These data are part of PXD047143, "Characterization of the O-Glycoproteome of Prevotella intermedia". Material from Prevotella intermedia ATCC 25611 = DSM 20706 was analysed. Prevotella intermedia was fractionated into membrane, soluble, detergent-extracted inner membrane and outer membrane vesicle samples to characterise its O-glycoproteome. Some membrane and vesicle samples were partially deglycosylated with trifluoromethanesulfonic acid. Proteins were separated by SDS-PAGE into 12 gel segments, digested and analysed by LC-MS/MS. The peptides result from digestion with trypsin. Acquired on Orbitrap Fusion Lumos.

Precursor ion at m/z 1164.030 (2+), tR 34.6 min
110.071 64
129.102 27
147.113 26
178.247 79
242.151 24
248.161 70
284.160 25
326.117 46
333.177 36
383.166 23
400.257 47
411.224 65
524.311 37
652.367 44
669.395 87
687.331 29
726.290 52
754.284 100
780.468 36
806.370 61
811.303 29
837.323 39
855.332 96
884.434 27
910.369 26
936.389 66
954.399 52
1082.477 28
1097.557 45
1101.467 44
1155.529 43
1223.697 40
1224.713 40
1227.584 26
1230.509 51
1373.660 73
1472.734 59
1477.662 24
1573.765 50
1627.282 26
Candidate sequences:
1. C[Pyro-carbamidomethyl]TVESGHTVFESDDKGALYTK - favoured
Fragment assignments: Imm-H at 110.071; y1-H2O at 129.102; y1 at 147.113; internal GAL at 242.151; y2 at 248.161; b3-H2O at 326.117; internal SGHT at 383.166; y3 at 411.224; y4 at 524.311; y6 at 652.367; y12++ at 687.331; a7 at 726.290; b7 at 754.284; y7 at 780.468; b8-H2O at 837.323; b8 at 855.332; y16++ at 884.434; b9-H2O at 936.389; b9 at 954.399; y10 at 1097.557; b10 at 1101.467; b11 at 1230.509; y12 at 1373.660; y13 at 1472.734; y14 at 1573.765